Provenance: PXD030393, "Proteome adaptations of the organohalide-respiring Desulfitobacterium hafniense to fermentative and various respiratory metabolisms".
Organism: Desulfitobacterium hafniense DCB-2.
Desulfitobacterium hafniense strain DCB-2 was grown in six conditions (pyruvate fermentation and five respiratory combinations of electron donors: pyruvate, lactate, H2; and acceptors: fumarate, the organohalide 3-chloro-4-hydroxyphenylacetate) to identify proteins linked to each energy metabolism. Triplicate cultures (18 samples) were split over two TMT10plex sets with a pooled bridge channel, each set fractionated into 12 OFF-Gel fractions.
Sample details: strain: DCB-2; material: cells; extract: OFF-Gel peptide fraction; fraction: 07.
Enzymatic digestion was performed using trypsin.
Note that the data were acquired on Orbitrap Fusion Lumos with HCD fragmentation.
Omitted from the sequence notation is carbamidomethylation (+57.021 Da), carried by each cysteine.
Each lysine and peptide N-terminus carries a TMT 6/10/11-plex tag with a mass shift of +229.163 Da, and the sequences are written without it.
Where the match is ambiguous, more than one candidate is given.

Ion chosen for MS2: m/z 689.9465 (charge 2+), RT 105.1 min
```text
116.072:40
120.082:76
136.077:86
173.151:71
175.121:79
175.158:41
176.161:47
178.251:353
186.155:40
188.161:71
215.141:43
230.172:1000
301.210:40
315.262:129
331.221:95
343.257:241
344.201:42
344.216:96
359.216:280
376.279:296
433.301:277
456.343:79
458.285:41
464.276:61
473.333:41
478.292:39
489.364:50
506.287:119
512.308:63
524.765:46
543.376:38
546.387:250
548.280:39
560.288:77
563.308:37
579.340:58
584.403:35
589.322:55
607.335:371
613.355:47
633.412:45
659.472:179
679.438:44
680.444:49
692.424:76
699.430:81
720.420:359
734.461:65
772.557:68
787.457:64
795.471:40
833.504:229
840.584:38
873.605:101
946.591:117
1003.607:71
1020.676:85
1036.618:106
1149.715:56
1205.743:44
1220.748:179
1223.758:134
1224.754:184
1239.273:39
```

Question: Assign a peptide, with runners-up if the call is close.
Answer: EFTIILGK, 99%

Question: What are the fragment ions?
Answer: 120.08 (imm. F), 215.14 (internal TI), 230.17 (tag ion), 331.22 (a1), 359.22 (b1), 376.28 (y1), 433.30 (y2), 478.29 (a2), 506.29 (b2), 546.39 (y3), 579.34 (a3), 589.32 (b3-H2O), 607.34 (b3), 659.47 (y4), 692.42 (a4), 720.42 (b4), 772.56 (y5), 833.50 (b5), 873.61 (y6), 946.59 (b6), 1003.61 (b7), 1020.68 (y7)

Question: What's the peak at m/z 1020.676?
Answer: The peak at m/z 1020.676 belongs to y7, i.e. the last 7 residues (FTIILGK), charge 1+.

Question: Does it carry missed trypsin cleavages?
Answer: No site was missed.